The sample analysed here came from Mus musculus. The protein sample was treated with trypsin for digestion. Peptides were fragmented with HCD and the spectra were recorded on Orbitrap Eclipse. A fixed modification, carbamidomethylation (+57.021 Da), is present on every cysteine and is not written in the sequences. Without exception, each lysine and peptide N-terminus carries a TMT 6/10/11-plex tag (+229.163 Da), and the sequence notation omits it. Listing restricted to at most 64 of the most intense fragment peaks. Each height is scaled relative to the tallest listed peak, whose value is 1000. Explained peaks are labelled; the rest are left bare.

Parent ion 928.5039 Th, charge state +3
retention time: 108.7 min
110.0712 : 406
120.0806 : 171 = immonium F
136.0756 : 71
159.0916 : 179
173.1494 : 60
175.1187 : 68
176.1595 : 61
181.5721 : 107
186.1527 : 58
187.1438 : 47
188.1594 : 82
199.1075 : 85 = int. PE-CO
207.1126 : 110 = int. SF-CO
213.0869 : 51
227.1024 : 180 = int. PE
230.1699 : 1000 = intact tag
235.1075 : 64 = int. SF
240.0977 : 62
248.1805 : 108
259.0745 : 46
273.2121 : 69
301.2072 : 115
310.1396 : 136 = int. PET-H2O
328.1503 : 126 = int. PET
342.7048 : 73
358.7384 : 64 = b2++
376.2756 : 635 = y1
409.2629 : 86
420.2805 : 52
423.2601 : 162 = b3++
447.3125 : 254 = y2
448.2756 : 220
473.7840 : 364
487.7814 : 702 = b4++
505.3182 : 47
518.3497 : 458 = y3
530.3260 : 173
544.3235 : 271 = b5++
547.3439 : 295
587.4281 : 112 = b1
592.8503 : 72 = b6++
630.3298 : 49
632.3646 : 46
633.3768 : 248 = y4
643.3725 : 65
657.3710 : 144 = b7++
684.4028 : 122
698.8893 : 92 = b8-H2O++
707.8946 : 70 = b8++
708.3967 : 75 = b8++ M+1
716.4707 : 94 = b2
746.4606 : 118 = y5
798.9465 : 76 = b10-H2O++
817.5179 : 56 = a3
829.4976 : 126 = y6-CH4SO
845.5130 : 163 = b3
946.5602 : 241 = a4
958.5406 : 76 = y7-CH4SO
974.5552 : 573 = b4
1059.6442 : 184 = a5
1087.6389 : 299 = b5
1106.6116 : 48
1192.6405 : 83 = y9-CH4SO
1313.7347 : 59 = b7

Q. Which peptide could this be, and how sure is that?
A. KEEEIPETISFEM(+15.99)LDAAK (firm, 99%)